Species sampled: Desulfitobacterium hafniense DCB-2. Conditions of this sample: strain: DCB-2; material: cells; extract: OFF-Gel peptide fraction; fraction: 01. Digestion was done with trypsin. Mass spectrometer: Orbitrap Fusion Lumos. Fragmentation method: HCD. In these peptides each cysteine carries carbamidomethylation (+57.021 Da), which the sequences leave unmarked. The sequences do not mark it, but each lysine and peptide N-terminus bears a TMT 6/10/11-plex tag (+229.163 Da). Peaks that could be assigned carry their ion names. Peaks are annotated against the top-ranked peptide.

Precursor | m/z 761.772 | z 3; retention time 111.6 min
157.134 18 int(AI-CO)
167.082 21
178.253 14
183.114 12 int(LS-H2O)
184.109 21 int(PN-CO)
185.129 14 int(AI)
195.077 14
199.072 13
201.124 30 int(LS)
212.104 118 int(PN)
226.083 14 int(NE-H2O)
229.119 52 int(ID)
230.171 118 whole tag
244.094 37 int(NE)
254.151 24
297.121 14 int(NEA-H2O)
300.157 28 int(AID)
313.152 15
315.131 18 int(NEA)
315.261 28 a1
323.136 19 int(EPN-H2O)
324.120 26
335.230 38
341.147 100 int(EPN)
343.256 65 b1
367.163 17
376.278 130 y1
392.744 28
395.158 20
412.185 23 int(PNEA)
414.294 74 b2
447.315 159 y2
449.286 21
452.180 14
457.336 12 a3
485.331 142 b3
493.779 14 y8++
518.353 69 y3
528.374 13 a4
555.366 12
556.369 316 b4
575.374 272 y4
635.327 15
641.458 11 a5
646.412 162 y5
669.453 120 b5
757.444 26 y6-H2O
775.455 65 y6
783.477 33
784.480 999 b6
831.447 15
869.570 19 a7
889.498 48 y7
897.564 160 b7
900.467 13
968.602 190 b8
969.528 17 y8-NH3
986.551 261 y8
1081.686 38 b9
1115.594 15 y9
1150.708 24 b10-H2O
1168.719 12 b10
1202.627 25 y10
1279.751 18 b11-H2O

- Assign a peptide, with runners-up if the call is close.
  IAAAIDIALSEPNEAGAAK [almost certain]

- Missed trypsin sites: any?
  No missed sites.